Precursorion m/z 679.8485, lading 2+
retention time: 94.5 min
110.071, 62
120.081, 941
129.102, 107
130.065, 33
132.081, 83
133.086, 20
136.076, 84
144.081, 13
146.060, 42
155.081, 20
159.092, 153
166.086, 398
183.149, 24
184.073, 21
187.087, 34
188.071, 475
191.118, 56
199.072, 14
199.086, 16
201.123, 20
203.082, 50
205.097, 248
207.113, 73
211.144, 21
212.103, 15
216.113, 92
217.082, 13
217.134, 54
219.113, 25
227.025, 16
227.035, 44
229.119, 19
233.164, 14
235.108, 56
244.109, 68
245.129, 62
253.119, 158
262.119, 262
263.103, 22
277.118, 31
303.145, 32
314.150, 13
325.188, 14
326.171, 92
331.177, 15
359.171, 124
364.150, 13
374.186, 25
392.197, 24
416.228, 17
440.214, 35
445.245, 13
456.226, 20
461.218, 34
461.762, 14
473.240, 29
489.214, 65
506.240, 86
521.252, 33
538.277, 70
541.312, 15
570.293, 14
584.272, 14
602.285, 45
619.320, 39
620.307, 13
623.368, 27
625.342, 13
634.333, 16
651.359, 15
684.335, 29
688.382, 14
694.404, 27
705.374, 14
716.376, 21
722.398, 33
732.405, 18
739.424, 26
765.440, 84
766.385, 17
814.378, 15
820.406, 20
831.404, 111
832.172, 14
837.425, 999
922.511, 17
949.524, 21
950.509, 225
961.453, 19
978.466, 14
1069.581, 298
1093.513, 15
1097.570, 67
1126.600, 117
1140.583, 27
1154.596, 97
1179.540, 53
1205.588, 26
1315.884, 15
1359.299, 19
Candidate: AFYRLADLFGW, near certain
PTMs: none | Elemental formula: C68H91N15O15 | Calculated mass: 1357.6819 Da | Error: +0.4 ppm | Species: Homo sapiens
Interpreted peaks: 205.097 is y1, 262.119 is y2, 1140.583 is y9, 219.113 is b2, 538.277 is b4, 651.359 is b5, 722.398 is b6, 837.425 is b7, 950.509 is b8, 1097.570 is b9, 1154.596 is b10, 187.087 is y1-H2O, 244.109 is y2-H2O, 521.252 is b4-NH3, 634.333 is b5-NH3, 705.374 is b6-NH3, 820.406 is b7-NH3, 191.118 is a2, 623.368 is a5, 694.404 is a6, 922.511 is a8, 1069.581 is a9, 1126.600 is a10, 201.123 is internal DL-CO, 229.119 is internal DL, 120.081 is imm(F), 136.076 is imm(Y), 159.092 is imm(W)

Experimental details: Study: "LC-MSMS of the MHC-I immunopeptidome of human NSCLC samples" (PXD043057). Sample origin: Homo sapiens. Recorded for this sample: material: lung tumor tissue; clinical group: non-small cell lung carcinoma; extract: MHC class I immunoprecipitation (W6/32), eluted peptides. The workflow contained no protease digestion step. The peptides were measured on orbitrap.